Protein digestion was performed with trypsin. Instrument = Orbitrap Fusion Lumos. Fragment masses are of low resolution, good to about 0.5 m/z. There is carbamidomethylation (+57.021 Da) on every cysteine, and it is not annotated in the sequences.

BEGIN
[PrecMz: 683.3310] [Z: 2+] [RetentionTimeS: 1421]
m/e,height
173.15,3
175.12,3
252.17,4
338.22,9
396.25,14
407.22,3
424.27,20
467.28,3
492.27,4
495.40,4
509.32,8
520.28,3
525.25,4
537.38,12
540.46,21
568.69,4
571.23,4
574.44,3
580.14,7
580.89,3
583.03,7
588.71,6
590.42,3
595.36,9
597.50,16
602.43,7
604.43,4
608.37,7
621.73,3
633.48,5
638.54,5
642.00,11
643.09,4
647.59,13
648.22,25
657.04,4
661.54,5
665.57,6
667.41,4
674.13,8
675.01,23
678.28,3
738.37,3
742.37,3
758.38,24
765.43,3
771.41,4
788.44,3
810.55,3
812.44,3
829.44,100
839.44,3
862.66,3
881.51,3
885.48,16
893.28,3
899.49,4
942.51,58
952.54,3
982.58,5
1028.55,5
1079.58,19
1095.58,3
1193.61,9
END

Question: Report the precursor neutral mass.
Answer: The m/z less the proton mass (1.00728), all multiplied by 2, is 1364.647 Da.

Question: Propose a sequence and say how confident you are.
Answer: TANHIAYQEYR - 99%

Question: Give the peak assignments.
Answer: 829.44 [y6], 942.51 [y7], 758.38 [y5], 540.46 [y8 2+], 424.27 [b4], 1079.58 [y8], 597.50 [y9 2+], 396.25 [a4], 537.38 [b5], 338.22 [y2], 1193.61 [y9], 595.36 [y4], 674.13 [precursor-H2O 2+], 509.32 [a5], 608.37 [b6], 1028.55 [b9], 899.49 [b8], 771.41 [b7], 175.12 [y1], 520.28 [b5-NH3], 590.42 [b6-H2O], 812.44 [y6-NH3], 407.22 [b4-NH3], 173.15 [b2], 467.28 [y3], 881.51 [b8-H2O]

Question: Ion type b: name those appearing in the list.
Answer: b2, b4, b5, b6, b7, b8 and b9.

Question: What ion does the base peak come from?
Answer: That's y6 at m/z 829.44, in other words the last 6 residues (AYQEYR), charge 1+.

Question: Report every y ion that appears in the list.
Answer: y1, y2, y3, y4, y5, y6, y7, y8 and y9.